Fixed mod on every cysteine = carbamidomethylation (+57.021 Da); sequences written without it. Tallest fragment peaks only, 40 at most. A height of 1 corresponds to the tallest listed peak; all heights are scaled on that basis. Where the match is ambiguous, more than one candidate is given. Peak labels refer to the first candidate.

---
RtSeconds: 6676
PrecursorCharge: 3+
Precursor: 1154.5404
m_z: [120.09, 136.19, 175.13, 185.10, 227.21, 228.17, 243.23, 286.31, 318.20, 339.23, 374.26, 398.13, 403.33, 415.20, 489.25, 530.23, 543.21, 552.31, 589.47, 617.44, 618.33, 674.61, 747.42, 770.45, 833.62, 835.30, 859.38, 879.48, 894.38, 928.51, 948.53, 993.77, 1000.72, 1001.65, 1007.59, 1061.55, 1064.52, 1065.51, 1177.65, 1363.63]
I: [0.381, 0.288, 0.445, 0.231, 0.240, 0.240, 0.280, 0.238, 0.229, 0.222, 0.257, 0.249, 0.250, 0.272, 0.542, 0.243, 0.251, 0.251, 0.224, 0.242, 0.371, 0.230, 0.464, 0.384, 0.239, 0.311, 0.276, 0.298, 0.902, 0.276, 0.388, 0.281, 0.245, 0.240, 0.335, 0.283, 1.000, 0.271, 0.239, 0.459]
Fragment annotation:
1064.52 → y9
894.38 → y7
489.25 → y4
747.42 → y6
1363.63 → y12
175.13 → y1
948.53 → b8
120.09 → immonium F
618.33 → y5
1007.59 → y8
835.30 → b7
136.19 → immonium Y
1061.55 → b9
993.77 → b17²⁺
415.20 → y3-NH3
1065.51 → y9 13C
374.26 → y6²⁺ or b3
1177.65 → y10
589.47 → y10²⁺
Suggested sequence: DEEGKEM[Oxidation]ILSYLNQGDFIGELGLFEEGQER (prob. 99%)
Elemental formula: C150H229N37O55S
Calculated monoisotopic mass: 3460.5980 Da
Error: +0.4 ppm
Explained intensity: 59%
Backbone bonds with an ion: 13 of 29
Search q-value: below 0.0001
Residues whose order the peaks leave open: D1-M7, S10-F17, G19-E20, G27-E29

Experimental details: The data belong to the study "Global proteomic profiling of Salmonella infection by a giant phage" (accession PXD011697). Sample conditions: organism: Salmonella enterica serovar Typhimurium; material: cells; medium: M9CA medium with glucose. The digesting enzyme was trypsin. MS instrument: Orbitrap Fusion Lumos. Expect fragment mass errors of up to 0.5 m/z.